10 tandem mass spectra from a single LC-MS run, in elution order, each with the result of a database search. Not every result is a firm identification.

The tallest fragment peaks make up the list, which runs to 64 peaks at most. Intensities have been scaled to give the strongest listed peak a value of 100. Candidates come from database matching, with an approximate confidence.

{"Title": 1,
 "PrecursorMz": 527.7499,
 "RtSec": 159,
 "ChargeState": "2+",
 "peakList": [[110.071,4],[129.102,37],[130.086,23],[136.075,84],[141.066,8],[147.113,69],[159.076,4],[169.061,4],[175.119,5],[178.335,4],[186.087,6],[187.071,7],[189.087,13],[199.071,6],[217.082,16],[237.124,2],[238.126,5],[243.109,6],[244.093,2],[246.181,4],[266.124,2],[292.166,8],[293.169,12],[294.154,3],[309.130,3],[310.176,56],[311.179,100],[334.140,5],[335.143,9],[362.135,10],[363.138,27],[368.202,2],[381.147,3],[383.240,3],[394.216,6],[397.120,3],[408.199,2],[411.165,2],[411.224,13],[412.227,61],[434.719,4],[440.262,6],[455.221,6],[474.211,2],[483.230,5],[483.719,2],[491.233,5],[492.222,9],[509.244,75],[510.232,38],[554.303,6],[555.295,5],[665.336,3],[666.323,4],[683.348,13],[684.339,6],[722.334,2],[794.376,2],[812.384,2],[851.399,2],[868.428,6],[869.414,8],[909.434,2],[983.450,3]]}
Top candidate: AN(+0.98)GQENGHVK (prob. 0.98)
Theoretical neutral mass: 1053.4839 Da
Annotated peaks:
  147.113 y1 +K
  246.181 y2 +V
  383.240 y3 +H
  440.262 y4 +G
  554.303 y5 +N
  683.348 y6 +E
  868.428 y8 +GQ
  434.719 y8 2+
  983.450 y9 +N(+0.98)
  187.071 b2 +AN(+0.98)
  244.093 b3 +G
  129.102 y1-H2O
  130.086 y1-NH3
  665.336 y6-H2O
  666.323 y6-NH3
  794.376 y7-NH3
  851.399 y8-NH3
  483.230 y9-H2O 2+
  483.719 y9-NH3 2+
  169.061 b2-H2O
  159.076 a2
  294.154 int. GHV
  309.130 int. NGH
  408.199 int. NGHV
  110.071 immonium H

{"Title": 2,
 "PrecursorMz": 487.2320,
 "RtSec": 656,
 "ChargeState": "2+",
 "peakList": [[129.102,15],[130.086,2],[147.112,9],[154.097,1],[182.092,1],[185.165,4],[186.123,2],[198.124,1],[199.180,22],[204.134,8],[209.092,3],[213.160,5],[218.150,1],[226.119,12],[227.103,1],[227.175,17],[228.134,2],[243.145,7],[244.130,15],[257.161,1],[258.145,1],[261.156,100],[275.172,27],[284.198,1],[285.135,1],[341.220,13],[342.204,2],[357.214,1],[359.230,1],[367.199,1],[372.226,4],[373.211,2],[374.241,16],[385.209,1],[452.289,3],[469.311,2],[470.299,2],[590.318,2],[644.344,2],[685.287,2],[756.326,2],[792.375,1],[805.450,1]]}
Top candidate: QAESAS(-18.01)EAAK (prob. 0.05); QAES(-18.01)ASEAAK (prob. 0.05); QAESASE(-18.01)AAK (prob. 0.05); QAE(-18.01)SASEAAK (prob. 0.05)
Annotated peaks for the first candidate:
  147.112 y1 +K
  218.150 y2 +A
  244.130 y5 2+ +S(-18.01)EA
  685.287 b7
  756.326 b8 +A
  129.102 y1-H2O
  130.086 y1-NH3
  182.092 b2-H2O

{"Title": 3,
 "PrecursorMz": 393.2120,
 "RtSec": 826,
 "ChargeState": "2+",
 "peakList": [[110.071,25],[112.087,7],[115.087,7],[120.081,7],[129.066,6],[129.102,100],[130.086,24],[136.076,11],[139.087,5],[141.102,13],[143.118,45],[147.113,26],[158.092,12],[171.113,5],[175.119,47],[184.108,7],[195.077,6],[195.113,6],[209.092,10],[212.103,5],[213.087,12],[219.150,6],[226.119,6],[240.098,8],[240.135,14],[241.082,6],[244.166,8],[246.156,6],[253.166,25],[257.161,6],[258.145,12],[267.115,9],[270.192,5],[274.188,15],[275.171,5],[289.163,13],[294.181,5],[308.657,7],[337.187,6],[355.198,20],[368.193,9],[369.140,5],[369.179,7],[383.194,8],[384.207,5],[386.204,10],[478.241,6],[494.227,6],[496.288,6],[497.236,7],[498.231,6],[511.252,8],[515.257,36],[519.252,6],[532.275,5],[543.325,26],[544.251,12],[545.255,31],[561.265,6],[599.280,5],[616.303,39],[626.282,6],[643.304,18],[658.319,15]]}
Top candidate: GIT(-18.01)EQQK (prob. 0.70); GITE(-18.01)QQK (prob. 0.20)
Annotated peaks for the first candidate:
  147.113 y1 +K
  275.171 y2 +Q
  532.275 y4 +EQ
  171.113 b2 +GI
  383.194 b4 +T(-18.01)E
  511.252 b5 +Q
  129.102 y1-H2O
  130.086 y1-NH3
  257.161 y2-H2O
  258.145 y2-NH3
  386.204 y3-NH3
  494.227 b5-NH3
  143.118 a2
  355.198 a4
  384.207 prec-H2O 2+

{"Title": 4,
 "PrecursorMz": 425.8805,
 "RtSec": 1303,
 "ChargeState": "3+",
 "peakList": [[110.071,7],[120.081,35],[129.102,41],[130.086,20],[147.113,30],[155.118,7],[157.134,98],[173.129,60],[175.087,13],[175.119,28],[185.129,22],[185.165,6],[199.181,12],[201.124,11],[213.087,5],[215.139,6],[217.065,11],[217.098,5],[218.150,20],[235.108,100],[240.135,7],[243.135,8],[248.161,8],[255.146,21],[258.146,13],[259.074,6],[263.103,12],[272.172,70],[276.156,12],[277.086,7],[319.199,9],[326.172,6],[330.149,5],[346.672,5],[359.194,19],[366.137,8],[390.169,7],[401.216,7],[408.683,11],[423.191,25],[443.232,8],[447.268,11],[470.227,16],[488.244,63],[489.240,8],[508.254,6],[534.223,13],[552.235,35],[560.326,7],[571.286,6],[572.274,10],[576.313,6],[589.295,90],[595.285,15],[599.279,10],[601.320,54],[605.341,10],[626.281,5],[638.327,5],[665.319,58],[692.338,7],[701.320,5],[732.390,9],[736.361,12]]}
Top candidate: M(+15.99)AD(-18.01)KDGDLIATK (prob. 0.15); M(+15.99)ADKD(-18.01)GDLIATK (prob. 0.10); M(+15.99)ADKDGD(-18.01)LIATK (prob. 0.10)
Annotated peaks for the first candidate:
  147.113 y1 +K
  248.161 y2 +T
  319.199 y3 +A
  366.137 b7 2+
  129.102 y1-H2O
  130.086 y1-NH3

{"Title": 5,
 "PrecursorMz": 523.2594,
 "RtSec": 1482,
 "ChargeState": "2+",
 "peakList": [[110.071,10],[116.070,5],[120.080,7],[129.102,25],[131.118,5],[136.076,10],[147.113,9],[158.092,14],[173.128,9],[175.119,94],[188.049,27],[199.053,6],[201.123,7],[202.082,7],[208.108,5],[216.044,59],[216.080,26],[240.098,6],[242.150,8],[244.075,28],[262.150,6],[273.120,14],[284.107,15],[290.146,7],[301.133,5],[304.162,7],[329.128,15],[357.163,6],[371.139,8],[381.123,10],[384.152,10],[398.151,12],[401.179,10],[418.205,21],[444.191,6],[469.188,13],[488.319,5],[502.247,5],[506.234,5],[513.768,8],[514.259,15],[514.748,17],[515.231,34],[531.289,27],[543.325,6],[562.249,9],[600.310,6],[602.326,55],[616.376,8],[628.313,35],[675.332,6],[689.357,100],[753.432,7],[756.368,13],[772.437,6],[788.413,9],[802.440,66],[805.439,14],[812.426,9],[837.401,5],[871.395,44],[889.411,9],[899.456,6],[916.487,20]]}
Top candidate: no confident match

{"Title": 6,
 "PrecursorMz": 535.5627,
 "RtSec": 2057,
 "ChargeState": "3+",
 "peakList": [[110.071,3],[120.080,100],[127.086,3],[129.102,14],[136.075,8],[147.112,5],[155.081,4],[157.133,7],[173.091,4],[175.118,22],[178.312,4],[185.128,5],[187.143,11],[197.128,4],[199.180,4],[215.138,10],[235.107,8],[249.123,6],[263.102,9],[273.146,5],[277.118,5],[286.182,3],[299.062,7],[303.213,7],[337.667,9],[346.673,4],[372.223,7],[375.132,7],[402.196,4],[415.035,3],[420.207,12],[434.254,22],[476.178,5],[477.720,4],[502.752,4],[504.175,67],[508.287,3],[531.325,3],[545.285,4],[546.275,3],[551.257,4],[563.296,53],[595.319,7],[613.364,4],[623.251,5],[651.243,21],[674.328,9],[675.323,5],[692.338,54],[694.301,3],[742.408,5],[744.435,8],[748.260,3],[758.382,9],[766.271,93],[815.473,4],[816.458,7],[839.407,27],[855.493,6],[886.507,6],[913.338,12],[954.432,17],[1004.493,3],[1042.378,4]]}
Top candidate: M(+15.99)TGS(-18.01)EFDFEEMKR (prob. 0.35); M(+15.99)TGSE(-18.01)FDFEEMKR (prob. 0.35); M(+15.99)T(-18.01)GSEFDFEEMKR (prob. 0.20)
Annotated peaks for the first candidate:
  175.118 y1 +R
  303.213 y2 +K
  434.254 y3 +M
  563.296 y4 +E
  692.338 y5 +E
  346.673 y5 2+
  839.407 y6 +F
  420.207 y6 2+
  954.432 y7 +D
  477.720 y7 2+
  551.257 y8 2+ +F
  375.132 b4
  504.175 b5 +E
  651.243 b6 +F
  766.271 b7 +D
  913.338 b8 +F
  1042.378 b9 +E
  545.285 y4-H2O
  546.275 y4-NH3
  273.146 y4-H2O 2+
  674.328 y5-H2O
  337.667 y5-H2O 2+
  748.260 b7-H2O
  476.178 a5
  623.251 a6
  235.107 int. FD-CO
  249.123 int. EF-CO
  263.102 int. FD
  277.118 int. EF
  120.080 immonium F

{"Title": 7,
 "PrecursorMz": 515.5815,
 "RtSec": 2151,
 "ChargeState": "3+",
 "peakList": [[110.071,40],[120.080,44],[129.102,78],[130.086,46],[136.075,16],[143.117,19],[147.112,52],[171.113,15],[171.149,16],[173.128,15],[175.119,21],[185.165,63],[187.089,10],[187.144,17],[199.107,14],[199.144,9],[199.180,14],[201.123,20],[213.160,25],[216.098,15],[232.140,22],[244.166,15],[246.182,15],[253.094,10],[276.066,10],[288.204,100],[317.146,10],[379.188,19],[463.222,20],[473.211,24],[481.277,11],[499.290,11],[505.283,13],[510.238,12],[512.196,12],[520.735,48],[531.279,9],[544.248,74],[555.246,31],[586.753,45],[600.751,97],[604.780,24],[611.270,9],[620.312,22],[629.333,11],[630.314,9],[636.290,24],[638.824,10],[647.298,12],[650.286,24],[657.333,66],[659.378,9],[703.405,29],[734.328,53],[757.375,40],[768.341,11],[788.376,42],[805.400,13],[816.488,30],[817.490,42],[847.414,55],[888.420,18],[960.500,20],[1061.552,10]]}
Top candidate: M(+15.99)LTE(-18.01)AIMHDC(+57.02)VVK (prob. 0.50); M(+15.99)LT(-18.01)EAIMHDC(+57.02)VVK (prob. 0.40)
Annotated peaks for the first candidate:
  147.112 y1 +K
  246.182 y2 +V
  173.128 y3 2+ +V
  505.283 y4 +C(+57.02)
  620.312 y5 +D
  757.375 y6 +H
  379.188 y6 2+
  888.420 y7 +M
  473.211 b4
  544.248 b5 +A
  657.333 b6 +I
  788.376 b7 +M
  463.222 b8 2+ +H
  520.735 b9 2+ +D
  600.751 b10 2+ +C(+57.02)
  650.286 b11 2+ +V
  129.102 y1-H2O
  130.086 y1-NH3
  629.333 a6
  512.196 int. HDC(+57.02)V
  110.071 immonium H

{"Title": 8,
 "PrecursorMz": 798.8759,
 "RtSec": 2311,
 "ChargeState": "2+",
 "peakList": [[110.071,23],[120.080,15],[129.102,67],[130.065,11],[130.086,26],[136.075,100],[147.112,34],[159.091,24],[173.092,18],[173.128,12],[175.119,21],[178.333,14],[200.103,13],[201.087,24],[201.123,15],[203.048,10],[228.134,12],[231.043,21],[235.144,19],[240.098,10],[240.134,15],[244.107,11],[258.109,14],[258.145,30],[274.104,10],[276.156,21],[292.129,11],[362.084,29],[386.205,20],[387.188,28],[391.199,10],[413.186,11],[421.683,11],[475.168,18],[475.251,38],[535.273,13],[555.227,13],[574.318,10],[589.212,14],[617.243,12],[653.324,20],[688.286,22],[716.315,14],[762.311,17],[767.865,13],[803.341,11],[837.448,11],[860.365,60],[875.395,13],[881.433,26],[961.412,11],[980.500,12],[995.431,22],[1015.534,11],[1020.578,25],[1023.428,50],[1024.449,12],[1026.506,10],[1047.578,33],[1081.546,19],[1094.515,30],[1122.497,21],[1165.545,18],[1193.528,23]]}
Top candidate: ME(-18.01)M(+15.99)INVSGYVAQEK (prob. 0.55); M(+15.99)E(-18.01)MINVSGYVAQEK (prob. 0.30)
Annotated peaks for the first candidate:
  147.112 y1 +K
  276.156 y2 +E
  475.251 y4 +AQ
  574.318 y5 +V
  881.433 y8 +SGY
  980.500 y9 +V
  617.243 b5
  716.315 b6 +V
  803.341 b7 +S
  860.365 b8 +G
  1023.428 b9 +Y
  1122.497 b10 +V
  1193.528 b11 +A
  129.102 y1-H2O
  130.086 y1-NH3
  258.145 y2-H2O
  386.205 y3-H2O
  387.188 y3-NH3
  995.431 a9
  1165.545 a11
  200.103 int. AQ
  228.134 int. IN
  240.098 int. QE-H2O
  258.109 int. QE
  391.199 int. GYVA
  136.075 immonium Y

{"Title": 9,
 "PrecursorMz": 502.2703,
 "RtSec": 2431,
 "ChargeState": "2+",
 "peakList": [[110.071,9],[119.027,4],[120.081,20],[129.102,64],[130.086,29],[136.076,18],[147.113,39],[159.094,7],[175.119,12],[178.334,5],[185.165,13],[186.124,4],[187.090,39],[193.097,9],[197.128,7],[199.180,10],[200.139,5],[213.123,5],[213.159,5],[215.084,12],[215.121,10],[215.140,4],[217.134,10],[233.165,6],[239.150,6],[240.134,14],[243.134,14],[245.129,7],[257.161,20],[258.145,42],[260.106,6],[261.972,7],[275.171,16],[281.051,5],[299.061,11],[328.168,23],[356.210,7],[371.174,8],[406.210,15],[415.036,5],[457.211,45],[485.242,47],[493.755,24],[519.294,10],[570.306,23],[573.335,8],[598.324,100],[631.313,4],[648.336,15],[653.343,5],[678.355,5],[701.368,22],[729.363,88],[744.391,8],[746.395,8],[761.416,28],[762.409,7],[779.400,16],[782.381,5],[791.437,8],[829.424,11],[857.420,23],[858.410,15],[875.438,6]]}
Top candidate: none found

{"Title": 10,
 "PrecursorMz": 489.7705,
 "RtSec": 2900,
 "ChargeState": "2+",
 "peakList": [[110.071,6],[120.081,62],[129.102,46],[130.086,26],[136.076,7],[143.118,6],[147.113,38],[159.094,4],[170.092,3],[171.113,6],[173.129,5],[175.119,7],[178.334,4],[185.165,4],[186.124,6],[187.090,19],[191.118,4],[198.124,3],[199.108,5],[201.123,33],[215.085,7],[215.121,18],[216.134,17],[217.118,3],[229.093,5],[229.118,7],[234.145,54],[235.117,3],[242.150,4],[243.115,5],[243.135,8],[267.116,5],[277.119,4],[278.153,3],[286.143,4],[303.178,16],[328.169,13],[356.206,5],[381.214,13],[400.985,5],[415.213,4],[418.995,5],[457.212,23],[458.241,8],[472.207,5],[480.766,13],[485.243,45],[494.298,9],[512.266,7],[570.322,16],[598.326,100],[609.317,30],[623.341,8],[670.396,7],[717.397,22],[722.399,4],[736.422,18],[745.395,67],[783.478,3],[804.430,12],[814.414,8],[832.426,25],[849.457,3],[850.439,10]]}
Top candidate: unidentified

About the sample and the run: The specimen is from Homo sapiens. Experimental condition: strain: HEK293T; material: cells; genotype: control vector; treatment: control (empty vector); extract: anti-Flag immunoprecipitation. The peptides come from proteins digested with trypsin. MS/MS on Orbitrap Fusion Lumos, fragmentation by HCD.